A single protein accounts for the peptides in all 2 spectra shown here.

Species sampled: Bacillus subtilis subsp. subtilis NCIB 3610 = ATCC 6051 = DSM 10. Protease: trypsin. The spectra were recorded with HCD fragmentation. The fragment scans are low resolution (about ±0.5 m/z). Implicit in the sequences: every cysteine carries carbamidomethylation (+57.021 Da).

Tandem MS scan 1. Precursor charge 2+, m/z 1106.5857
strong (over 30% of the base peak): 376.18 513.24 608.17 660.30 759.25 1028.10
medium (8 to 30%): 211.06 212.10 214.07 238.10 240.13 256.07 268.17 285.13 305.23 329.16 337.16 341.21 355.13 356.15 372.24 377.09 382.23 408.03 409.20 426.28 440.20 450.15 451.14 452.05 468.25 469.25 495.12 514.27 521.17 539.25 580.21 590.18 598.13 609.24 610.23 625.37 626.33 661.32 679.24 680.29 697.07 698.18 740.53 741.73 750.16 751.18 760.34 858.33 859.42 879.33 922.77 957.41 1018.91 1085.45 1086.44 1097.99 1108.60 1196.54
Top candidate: GTPIGSLAAETEQVVVFHAGTK
ID confidence: very strong
Could also be: none found
Fragment matches:
| m/z | ion |
|---|---|
| 305.23 | y3 |
| 376.18 | y4 |
| 660.30 | y6 |
| 759.25 | y7 |
| 858.33 | y8 |
| 957.41 | y9 |
| 1085.45 | y10 |
| 256.07 | b3 |
| 426.28 | b5 |
| 238.10 | b3-H2O |
| 495.12 | b6-H2O |
| 679.24 | b8-H2O |
| 879.33 | b10-H2O |
| 341.21 | a4 |
| 740.53 | a9 |
| 513.24 | y5 or b6 |
| 608.17 | y11²⁺ or b7-H2O |
| 377.09 | y4 13C |
| 661.32 | y6 13C |
| 680.29 | b8-H2O 13C |
| 760.34 | y7 13C |
| 1086.44 | y10 13C |

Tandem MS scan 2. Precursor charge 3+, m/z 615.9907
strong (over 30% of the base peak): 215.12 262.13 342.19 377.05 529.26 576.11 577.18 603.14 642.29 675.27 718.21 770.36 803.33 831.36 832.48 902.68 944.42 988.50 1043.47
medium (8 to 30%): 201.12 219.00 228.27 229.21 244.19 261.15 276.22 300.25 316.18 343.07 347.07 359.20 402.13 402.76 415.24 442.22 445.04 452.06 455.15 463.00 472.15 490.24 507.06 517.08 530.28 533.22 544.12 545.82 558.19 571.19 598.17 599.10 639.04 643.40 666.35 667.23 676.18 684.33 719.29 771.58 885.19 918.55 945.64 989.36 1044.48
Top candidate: MESDLVQVLLDLLDDK
ID confidence: very strong
Could also be: none found
Fragment matches:
| m/z | ion |
|---|---|
| 262.13 | y2 |
| 377.05 | y3 |
| 490.24 | y4 |
| 603.14 | y5 |
| 718.21 | y6 |
| 831.36 | y7 |
| 944.42 | y8 |
| 1043.47 | y9 |
| 261.15 | b2 |
| 463.00 | b4 |
| 576.11 | b5 |
| 675.27 | b6 |
| 803.33 | b7 |
| 472.15 | y4-H2O |
| 445.04 | b4-H2O |
| 558.19 | b5-H2O |
| 676.18 | b6 13C |
| 719.29 | y6 13C |
| 832.48 | y7 13C |
| 1044.48 | y9 13C |

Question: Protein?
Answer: Phosphoribosylamine--glycine ligase (purD, P12039).

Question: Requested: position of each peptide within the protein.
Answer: MESDLVQVLLDLLDDK (300-315), GTPIGSLAAETEQVVVFHAGTK (343-364).

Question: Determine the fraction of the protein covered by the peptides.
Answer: The peptides cover 38 of the 422 residues, i.e. 9%.